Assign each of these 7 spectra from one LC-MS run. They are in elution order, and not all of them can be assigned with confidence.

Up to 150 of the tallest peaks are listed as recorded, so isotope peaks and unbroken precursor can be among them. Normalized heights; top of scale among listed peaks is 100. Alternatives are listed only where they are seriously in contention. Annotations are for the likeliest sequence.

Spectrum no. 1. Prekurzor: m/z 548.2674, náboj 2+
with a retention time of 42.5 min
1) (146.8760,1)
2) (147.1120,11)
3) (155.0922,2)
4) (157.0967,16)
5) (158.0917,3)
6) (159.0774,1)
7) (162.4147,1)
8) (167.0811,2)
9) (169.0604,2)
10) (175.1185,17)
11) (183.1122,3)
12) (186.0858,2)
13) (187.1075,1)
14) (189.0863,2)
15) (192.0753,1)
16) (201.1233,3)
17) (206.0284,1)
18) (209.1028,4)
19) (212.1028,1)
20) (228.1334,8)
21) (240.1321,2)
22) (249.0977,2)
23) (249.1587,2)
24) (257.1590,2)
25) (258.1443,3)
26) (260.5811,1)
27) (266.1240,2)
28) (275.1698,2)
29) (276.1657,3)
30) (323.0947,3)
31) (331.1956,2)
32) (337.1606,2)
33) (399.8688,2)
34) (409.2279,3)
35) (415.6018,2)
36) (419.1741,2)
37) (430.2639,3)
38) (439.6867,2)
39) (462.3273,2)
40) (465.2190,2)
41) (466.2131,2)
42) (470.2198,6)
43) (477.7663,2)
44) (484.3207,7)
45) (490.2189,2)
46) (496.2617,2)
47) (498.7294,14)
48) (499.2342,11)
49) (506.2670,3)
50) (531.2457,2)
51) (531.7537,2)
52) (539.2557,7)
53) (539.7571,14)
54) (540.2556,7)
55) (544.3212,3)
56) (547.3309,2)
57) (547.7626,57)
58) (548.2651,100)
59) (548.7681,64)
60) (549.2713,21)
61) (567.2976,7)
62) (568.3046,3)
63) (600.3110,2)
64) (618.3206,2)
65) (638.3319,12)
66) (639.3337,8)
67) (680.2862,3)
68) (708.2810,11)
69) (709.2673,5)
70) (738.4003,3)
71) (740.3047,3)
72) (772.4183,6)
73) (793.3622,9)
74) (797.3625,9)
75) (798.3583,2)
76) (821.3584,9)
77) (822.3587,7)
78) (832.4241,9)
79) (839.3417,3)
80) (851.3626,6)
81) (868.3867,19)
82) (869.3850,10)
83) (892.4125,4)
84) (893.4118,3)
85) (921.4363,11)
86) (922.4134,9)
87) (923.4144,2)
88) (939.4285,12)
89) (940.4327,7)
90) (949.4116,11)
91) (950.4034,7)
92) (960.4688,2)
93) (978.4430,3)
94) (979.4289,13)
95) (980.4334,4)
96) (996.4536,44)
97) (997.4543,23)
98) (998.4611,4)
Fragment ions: 147.1120 (y1) | 275.1698 (y2) | 797.3625 (y6) | 868.3867 (y7) | 939.4285 (y8) | 470.2198 (y8^2) | 996.4536 (y9) | 498.7294 (y9^2) | 157.0967 (b2) | 228.1334 (b3) | 708.2810 (b7) | 821.3584 (b8) | 949.4116 (b9) | 257.1590 (y2-H2O) | 258.1443 (y2-NH3) | 851.3626 (y7-NH3) | 921.4363 (y8-H2O) | 922.4134 (y8-NH3) | 978.4430 (y9-H2O) | 979.4289 (y9-NH3) | 490.2189 (y9-NH3^2) | 680.2862 (a7) | 793.3622 (a8) | 539.2557 (parent-H2O^2) | 539.7571 (parent-NH3^2) | 548.2651 (parent^2) | 499.2342 (y9^2 isotope) | 540.2556 (parent-NH3^2 isotope) | 548.7681 (parent^2 isotope) | 549.2713 (parent^2 2nd isotope) | 822.3587 (b8 isotope) | 869.3850 (y7 isotope) | 923.4144 (y8-NH3 isotope) | 940.4327 (y8 isotope) | 980.4334 (y9-NH3 isotope) | 997.4543 (y9 isotope) | 998.4611 (y9 2nd isotope)
Match: VGAAEEELQK and a sodium ion in place of a proton (+21.982 Da), position not fixed by the fragments [good]
Taxon: Rattus norvegicus | Measured neutral mass: 1094.520 Da

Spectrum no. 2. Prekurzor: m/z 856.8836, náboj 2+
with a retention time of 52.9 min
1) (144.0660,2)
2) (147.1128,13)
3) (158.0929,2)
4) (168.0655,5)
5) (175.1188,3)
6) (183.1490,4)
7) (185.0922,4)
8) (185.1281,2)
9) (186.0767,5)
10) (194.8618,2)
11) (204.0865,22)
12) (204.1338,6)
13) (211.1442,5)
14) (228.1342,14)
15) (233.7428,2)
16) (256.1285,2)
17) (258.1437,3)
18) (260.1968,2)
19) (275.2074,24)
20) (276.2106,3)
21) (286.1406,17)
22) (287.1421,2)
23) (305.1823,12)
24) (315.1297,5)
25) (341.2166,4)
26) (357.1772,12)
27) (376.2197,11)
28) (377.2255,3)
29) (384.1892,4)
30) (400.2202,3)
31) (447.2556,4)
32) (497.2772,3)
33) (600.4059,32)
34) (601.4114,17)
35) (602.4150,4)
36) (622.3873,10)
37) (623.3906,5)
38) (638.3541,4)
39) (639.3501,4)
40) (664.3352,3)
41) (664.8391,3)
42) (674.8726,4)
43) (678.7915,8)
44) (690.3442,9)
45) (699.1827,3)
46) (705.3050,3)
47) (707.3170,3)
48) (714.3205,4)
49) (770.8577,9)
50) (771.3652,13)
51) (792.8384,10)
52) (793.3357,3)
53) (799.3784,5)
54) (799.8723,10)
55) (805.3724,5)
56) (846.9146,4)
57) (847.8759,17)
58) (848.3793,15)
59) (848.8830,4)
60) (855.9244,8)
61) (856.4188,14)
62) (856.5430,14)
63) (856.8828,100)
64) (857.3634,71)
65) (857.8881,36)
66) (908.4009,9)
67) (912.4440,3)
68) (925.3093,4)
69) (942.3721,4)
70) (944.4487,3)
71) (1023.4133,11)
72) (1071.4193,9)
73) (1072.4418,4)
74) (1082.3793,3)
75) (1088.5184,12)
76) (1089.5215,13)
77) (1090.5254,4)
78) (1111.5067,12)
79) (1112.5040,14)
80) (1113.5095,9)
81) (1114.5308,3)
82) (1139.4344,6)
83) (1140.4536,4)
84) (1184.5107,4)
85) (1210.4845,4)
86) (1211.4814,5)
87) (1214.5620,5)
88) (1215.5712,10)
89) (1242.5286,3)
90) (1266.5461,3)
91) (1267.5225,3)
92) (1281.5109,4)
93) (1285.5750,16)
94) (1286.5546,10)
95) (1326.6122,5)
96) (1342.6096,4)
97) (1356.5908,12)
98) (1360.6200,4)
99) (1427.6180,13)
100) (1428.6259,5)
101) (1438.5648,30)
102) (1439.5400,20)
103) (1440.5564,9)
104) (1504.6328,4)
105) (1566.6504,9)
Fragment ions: 147.1128 (y1) | 275.2074 (y2) | 447.2556 (y4) | 690.3442 (y6) | 805.3724 (y7) | 942.3721 (y8) | 1071.4193 (y9) | 1184.5107 (y10) | 1285.5750 (y11) | 1356.5908 (y12) | 678.7915 (y12^2) | 1427.6180 (y13) | 714.3205 (y13^2) | 770.8577 (y14^2) | 286.1406 (b3) | 357.1772 (b4) | 908.4009 (b9) | 1023.4133 (b10) | 1438.5648 (b14) | 1566.6504 (b15) | 1267.5225 (y11-H2O) | 705.3050 (y13-H2O^2) | 258.1437 (a3) | 847.8759 (parent-H2O^2) | 856.8828 (parent^2) | 276.2106 (y2 isotope) | 287.1421 (b3 isotope) | 771.3652 (y14^2 isotope) | 848.3793 (parent-H2O^2 isotope) | 848.8830 (parent-H2O^2 2nd isotope) | 1428.6259 (y13 isotope)
Match: GDIAATLEDDNEGDKK + a sodium ion in place of a proton (+21.982 Da) (site open) [good]
Measured neutral mass: 1711.753 Da

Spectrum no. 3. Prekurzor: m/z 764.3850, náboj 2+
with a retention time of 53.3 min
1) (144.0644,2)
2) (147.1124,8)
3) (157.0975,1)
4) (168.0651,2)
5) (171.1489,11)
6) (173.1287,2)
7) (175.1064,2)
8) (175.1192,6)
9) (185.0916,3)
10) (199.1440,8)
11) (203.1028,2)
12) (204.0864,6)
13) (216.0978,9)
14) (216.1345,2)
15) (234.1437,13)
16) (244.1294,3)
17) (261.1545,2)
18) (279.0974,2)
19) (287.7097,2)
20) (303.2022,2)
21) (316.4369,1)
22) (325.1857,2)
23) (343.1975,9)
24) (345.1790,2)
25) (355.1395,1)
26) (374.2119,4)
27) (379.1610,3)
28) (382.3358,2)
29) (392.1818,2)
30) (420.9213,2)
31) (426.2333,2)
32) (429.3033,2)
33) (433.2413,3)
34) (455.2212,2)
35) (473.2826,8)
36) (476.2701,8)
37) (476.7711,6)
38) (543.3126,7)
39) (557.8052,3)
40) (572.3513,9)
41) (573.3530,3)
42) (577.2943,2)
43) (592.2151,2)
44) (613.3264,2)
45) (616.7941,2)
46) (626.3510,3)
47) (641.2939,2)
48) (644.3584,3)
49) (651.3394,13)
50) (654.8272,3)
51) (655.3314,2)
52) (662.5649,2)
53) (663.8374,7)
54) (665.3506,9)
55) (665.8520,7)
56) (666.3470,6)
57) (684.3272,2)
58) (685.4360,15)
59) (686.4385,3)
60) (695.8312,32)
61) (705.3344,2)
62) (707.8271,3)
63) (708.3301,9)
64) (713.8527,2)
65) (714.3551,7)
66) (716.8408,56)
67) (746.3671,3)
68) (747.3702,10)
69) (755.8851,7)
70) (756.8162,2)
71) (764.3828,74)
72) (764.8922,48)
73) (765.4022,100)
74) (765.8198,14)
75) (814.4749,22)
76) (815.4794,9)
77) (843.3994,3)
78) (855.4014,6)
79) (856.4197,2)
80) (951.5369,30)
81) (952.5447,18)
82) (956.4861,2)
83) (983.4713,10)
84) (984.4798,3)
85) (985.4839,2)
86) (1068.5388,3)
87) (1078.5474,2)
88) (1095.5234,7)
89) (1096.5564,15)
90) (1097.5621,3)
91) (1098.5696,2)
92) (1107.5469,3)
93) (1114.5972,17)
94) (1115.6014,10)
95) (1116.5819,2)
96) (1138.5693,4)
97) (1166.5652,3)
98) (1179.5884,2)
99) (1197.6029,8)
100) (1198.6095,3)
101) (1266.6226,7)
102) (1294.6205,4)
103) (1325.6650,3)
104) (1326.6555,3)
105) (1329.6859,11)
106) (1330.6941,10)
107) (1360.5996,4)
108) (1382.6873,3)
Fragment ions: 147.1124 (y1) | 234.1437 (y2) | 433.2413 (y4) | 983.4713 (y9) | 1096.5564 (y10) | 1197.6029 (y11) | 1325.6650 (y12) | 713.8527 (y13^2) | 203.1028 (b2) | 1095.5234 (b10) | 1166.5652 (b11) | 1294.6205 (b12) | 216.1345 (y2-H2O) | 345.1790 (y3-NH3) | 1078.5474 (y10-H2O) | 1179.5884 (y11-H2O) | 654.8272 (y12-NH3^2) | 185.0916 (b2-H2O) | 175.1064 (a2) | 1138.5693 (a11) | 1266.6226 (a12) | 764.3828 (parent^2) | 325.1857 (int(QTL-H2O)) | 343.1975 (int(QTL)) | 655.3314 (y12-NH3^2 isotope) | 984.4798 (y9 isotope) | 985.4839 (y9 2nd isotope) | 1097.5621 (y10 isotope) | 1098.5696 (y10 2nd isotope) | 1198.6095 (y11 isotope)
Match: TTQTLQTLGEAQSK + a sodium ion in place of a proton (+21.982 Da) (site open) [good]
Taxon: Rattus norvegicus | Measured neutral mass: 1526.755 Da

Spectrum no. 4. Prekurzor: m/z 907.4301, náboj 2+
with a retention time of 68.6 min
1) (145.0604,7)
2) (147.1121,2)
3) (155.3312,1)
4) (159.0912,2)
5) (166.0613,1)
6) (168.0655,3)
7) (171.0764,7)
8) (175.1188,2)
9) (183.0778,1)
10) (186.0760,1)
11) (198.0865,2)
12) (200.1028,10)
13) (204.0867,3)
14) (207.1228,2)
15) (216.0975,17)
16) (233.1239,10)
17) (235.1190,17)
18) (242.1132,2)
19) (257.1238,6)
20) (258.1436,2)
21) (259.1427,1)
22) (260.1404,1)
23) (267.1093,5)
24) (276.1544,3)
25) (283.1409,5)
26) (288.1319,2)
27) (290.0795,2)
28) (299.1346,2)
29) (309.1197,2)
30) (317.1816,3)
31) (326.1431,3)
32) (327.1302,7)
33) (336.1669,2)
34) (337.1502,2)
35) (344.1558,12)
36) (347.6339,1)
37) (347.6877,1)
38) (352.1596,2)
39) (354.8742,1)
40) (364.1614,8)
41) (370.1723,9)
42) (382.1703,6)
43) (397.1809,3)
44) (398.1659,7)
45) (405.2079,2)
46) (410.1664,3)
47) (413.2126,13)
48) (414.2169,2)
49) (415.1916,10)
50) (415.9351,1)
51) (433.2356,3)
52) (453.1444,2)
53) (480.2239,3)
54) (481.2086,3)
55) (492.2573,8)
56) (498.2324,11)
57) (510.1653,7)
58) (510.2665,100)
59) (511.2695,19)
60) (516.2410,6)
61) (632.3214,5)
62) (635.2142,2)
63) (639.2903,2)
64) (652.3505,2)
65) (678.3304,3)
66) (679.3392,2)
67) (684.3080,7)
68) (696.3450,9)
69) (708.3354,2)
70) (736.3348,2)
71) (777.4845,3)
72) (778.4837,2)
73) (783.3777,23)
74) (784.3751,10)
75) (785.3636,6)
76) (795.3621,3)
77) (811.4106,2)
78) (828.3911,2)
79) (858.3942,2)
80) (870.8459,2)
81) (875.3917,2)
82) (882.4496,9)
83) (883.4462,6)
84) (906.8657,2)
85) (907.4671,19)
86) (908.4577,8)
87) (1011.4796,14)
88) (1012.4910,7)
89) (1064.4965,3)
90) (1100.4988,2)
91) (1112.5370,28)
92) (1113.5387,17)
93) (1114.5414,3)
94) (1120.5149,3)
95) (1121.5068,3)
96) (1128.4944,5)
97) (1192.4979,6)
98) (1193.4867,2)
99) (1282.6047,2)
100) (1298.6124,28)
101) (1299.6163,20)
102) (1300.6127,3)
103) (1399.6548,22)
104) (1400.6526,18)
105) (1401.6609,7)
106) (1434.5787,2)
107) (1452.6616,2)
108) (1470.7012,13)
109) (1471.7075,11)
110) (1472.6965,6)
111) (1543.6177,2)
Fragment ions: no assignments
Match: unidentified
Measured neutral mass: 1812.846 Da

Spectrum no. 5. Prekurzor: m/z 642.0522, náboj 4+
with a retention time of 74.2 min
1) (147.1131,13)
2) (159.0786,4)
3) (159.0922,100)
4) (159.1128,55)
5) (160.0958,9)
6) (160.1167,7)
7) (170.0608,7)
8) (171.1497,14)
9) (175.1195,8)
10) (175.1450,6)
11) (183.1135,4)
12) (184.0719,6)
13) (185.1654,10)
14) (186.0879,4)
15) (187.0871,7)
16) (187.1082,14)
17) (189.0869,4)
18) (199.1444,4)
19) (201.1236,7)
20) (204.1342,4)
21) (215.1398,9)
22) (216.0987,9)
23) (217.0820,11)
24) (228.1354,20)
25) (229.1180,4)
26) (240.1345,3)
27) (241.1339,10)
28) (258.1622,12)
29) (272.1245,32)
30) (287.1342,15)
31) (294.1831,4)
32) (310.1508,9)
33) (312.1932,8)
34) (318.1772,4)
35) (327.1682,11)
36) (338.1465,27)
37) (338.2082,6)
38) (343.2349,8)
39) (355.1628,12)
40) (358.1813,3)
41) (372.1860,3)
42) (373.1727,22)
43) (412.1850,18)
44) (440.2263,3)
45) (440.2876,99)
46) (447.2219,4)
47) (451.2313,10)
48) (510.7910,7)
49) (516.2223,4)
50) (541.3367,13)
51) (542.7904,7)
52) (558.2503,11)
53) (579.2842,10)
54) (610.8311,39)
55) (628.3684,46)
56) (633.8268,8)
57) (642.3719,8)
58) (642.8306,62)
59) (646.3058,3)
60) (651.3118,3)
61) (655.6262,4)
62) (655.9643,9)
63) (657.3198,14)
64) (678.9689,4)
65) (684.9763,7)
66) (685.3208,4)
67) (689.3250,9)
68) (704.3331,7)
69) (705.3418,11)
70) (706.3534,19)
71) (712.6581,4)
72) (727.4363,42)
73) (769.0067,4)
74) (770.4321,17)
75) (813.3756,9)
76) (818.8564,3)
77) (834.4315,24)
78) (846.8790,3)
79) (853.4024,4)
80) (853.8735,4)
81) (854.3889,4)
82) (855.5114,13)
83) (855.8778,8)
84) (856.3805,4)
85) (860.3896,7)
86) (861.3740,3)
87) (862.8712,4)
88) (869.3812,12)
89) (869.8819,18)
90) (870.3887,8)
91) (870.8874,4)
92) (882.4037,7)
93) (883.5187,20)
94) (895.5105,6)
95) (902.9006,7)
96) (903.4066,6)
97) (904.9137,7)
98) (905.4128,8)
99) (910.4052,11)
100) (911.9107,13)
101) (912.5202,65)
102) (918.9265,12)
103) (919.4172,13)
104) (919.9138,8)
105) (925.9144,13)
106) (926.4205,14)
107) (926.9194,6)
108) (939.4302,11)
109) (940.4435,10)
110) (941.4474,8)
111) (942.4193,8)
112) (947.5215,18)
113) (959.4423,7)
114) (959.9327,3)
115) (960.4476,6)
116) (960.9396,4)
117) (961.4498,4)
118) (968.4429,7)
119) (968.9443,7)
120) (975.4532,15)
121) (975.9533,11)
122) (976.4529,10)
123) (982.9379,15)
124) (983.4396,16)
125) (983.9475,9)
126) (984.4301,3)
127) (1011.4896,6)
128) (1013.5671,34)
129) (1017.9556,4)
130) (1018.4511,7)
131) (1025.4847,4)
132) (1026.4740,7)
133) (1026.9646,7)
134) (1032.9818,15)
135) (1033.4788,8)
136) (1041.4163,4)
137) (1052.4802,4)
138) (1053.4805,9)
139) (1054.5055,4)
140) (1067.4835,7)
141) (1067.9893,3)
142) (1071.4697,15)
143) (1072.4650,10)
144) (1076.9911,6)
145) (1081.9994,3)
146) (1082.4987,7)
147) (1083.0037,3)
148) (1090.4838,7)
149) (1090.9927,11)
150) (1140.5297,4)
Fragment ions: no assignments
Match: no confident match
Measured neutral mass: 2564.180 Da

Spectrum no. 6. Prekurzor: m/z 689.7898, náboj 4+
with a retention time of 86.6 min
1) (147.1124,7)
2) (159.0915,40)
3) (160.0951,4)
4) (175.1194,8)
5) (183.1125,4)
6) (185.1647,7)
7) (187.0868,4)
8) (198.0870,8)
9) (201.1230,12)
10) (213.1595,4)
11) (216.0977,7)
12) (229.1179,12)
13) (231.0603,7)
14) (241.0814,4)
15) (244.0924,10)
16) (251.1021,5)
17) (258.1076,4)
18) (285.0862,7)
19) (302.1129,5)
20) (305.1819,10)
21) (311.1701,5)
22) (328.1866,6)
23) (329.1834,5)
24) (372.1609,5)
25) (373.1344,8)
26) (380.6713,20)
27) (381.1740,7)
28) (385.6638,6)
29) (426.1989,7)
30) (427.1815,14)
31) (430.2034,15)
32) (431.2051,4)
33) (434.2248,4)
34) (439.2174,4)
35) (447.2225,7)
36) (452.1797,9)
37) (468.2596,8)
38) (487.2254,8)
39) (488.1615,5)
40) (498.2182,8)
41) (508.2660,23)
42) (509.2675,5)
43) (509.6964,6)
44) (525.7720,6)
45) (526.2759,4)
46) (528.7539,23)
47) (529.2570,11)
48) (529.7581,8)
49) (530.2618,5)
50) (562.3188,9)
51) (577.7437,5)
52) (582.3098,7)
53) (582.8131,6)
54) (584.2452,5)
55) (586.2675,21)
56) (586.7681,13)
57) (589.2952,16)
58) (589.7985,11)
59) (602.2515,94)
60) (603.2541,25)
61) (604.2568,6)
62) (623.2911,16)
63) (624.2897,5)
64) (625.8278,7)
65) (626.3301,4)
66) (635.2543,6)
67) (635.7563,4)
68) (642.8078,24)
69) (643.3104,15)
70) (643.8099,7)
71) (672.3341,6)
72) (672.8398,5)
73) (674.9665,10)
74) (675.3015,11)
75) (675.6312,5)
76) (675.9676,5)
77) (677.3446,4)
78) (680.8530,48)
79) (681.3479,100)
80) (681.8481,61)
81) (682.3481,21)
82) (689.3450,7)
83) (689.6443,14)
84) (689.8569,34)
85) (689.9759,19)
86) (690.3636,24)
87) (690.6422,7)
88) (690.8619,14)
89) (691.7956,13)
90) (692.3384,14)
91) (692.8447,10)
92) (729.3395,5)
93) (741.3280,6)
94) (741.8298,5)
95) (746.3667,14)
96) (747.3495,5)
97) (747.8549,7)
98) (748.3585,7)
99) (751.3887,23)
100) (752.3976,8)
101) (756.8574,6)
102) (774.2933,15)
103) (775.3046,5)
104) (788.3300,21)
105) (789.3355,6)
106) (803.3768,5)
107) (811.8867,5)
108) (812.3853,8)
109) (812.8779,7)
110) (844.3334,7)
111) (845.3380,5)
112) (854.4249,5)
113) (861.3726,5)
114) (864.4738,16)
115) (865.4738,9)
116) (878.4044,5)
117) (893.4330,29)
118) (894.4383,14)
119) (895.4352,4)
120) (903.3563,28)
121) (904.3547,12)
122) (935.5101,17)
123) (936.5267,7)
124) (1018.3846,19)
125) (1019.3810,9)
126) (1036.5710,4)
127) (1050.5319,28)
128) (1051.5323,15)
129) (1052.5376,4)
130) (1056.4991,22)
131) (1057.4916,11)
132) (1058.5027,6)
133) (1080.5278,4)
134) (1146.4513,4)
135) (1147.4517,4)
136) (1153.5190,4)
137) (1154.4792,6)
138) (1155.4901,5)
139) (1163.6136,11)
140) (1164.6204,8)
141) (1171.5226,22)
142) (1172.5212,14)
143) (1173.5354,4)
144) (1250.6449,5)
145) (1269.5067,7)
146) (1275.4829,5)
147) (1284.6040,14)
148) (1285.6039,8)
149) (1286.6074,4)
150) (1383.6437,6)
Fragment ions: 147.1124 (y1) | 305.1819 (y3) | 434.2248 (y4) | 562.3188 (y5) | 677.3446 (y6) | 1154.4792 (y9) | 577.7437 (y9^2) | 1269.5067 (y10) | 635.2543 (y10^2) | 691.7956 (y11^2) | 741.3280 (y12^2) | 430.2034 (b4) | 487.2254 (b5) | 602.2515 (b6) | 788.3300 (b7) | 903.3563 (b8) | 452.1797 (b8^2) | 1018.3846 (b9) | 509.6964 (b9^2) | 1146.4513 (b10) | 1275.4829 (b11) | 201.1230 (y2-NH3) | 746.3667 (y7-H3PO4) | 893.4330 (y8-H3PO4) | 447.2225 (y8-H3PO4^2) | 1056.4991 (y9-H3PO4) | 528.7539 (y9-H3PO4^2) | 1171.5226 (y10-H3PO4) | 586.2675 (y10-H3PO4^2) | 1284.6040 (y11-H3PO4) | 642.8078 (y11-H3PO4^2) | 692.3384 (y12-H3PO4^2) | 756.8574 (y13-H3PO4^2) | 861.3726 (y14-NH3^2) | 878.4044 (y15-H3PO4^2) | 584.2452 (b6-H2O) | 385.6638 (b7-H2O^2) | 185.1647 (int(VL-CO)) | 213.1595 (int(VL)) | 216.0977 (int(DQ-CO)) | 229.1179 (int(EV)) | 231.0603 (int(DD)) | 244.0924 (int(DQ)) | 258.1076 (int(QE)) | 302.1129 (int(DW)) | 328.1866 (int(VLD)) | 373.1344 (int(DQE)) | 488.1615 (int(DDQE)) | 159.0915 (imm W) | 160.0951 (imm W isotope) | 431.2051 (b4 isotope) | 529.2570 (y9-H3PO4^2 isotope) | 529.7581 (y9-H3PO4^2 2nd isotope) | 530.2618 (y9-H3PO4^2 3rd isotope) | 586.7681 (y10-H3PO4^2 isotope) | 603.2541 (b6 isotope) | 604.2568 (b6 2nd isotope) | 635.7563 (y10^2 isotope) | 643.3104 (y11-H3PO4^2 isotope) | 643.8099 (y11-H3PO4^2 2nd isotope) | 692.8447 (y12-H3PO4^2 isotope) | 741.8298 (y12^2 isotope) | 789.3355 (b7 isotope) | 894.4383 (y8-H3PO4 isotope) | 895.4352 (y8-H3PO4 2nd isotope) | 904.3547 (b8 isotope) | 1019.3810 (b9 isotope) | 1147.4517 (b10 isotope) | 1155.4901 (y9 isotope) | 1172.5212 (y10-H3PO4 isotope) | 1285.6039 (y11-H3PO4 isotope) | 1286.6074 (y11-H3PO4 2nd isotope)
Match: GRTDGDWDDQEVLDYFS[+79.9663]DKESAK [firm]
Monoisotopic mass: 2755.1287 Da | Bond coverage: 16 of 22 | Measured neutral mass: 2755.130 Da | Order not shown by the fragments: G1-D4, Y15-S17, S21-A22

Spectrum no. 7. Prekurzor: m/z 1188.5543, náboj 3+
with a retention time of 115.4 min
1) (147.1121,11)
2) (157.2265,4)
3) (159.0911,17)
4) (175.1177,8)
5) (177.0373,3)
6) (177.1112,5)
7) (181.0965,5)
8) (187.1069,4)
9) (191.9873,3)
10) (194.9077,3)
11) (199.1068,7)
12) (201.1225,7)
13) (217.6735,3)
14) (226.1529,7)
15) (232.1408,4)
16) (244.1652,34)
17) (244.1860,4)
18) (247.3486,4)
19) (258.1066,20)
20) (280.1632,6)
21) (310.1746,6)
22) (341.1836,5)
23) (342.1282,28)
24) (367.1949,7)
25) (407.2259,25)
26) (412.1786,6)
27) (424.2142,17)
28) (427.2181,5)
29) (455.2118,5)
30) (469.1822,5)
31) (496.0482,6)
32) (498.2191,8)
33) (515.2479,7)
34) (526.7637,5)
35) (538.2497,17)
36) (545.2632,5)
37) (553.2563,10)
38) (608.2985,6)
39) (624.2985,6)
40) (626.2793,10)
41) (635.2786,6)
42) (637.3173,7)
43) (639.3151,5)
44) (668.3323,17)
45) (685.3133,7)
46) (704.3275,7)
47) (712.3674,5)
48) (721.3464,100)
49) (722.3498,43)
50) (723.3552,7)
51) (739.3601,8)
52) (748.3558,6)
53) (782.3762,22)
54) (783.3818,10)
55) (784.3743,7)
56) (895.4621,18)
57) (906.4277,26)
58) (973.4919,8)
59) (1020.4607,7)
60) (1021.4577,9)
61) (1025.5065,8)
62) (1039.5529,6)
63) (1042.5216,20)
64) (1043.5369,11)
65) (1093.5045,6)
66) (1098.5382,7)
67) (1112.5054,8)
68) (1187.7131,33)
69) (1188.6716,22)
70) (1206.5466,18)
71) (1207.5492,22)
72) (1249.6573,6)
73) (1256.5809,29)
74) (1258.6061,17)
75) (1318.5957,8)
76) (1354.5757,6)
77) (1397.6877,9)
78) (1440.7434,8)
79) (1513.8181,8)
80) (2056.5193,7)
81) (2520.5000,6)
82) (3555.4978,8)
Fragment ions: 147.1121 (y1) | 310.1746 (y2) | 424.2142 (y3) | 553.2563 (y4) | 624.2985 (y5) | 721.3464 (y6) | 906.4277 (y8) | 1020.4607 (y9) | 1206.5466 (y10) | 187.1069 (b2) | 635.2786 (b6) | 748.3558 (b7) | 704.3275 (y6-NH3) | 1093.5045 (b10-H2O) | 342.1282 (int(PED)) | 412.1786 (int(PAEN)) | 455.2118 (int(PEDI)) | 159.0911 (imm W) | 722.3498 (y6 isotope) | 723.3552 (y6 2nd isotope) | 1021.4577 (y9 isotope) | 1207.5492 (y10 isotope)
Match: VSLTCMITDFFPEDITVEWQWNGQPAENYK picked at isotope +2 [good]
Monoisotopic mass: 3560.6268 Da | Bond coverage: 12 of 29 | Measured neutral mass: 3562.641 Da (M+2 peak) | Order not shown by the fragments: V1-S2, L3-M6, T8-Q20, G23-Q24

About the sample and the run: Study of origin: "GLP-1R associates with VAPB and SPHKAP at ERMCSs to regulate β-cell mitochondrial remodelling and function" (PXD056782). Biological source: Rattus norvegicus. The sample: material: beta cell line (insulinoma cells); extract: anti-FLAG co-immunoprecipitate, on-bead tryptic digest. The proteins had been digested by trypsin. Spectra from Q Exactive, fragmentation method HCD.